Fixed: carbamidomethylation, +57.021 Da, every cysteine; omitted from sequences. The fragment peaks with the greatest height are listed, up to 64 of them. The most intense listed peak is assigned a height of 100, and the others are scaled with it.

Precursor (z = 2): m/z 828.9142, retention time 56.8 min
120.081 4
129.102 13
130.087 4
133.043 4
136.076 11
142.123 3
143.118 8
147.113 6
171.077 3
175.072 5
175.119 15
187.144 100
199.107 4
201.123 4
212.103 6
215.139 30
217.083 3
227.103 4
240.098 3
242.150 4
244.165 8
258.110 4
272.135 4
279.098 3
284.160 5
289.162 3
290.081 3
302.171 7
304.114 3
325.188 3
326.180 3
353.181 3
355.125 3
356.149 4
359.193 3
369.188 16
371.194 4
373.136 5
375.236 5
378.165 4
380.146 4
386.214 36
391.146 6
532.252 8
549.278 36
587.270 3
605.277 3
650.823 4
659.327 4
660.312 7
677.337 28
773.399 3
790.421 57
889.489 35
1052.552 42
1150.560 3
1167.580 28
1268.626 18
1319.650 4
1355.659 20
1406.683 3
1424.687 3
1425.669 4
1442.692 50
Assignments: [(175.119, "y1 +R"), (289.162, "y2 +N"), (386.214, "y3 +P"), (549.278, "y4 +Y"), (677.337, "y5 +Q"), (790.421, "y6 +L"), (889.489, "y7 +V"), (1052.552, "y8 +Y"), (1167.580, "y9 +D"), (1268.626, "y10 +T"), (1355.659, "y11 +S"), (1442.692, "y12 +S"), (215.139, "b2 +TL"), (302.171, "b3 +S"), (605.277, "b6 +STD"), (272.135, "y2-NH3"), (369.188, "y3-NH3"), (532.252, "y4-NH3"), (660.312, "y5-NH3"), (773.399, "y6-NH3"), (1150.560, "y9-NH3"), (1424.687, "y12-H2O"), (1425.669, "y12-NH3"), (284.160, "b3-H2O"), (371.194, "b4-H2O"), (587.270, "b6-H2O"), (187.144, "a2"), (175.072, "SS internal"), (201.123, "LS internal"), (212.103, "PN internal"), (217.083, "TD internal"), (242.150, "LQ internal"), (279.098, "DY internal"), (304.114, "STD internal"), (378.165, "DYV internal"), (380.146, "TDY internal"), (391.146, "SSTD internal"), (136.076, "Y immonium")]
Peptide matches: {"TLSSTDYVLQYPNR": 0.99}
Formula: C73H113N19O25
Calculated mass: 1655.8155 Da
Mass error: -1.0 ppm
Bond coverage: 12 of 13
Neutral mass: 1655.814 Da

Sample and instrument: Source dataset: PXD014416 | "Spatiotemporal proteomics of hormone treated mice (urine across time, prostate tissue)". The sample is from Mus musculus. The sample: material: prostate; treatment: untreated; time: 8 weeks. Cleaved with trypsin. The measurements used Q Exactive as the mass spectrometer and HCD for fragmentation.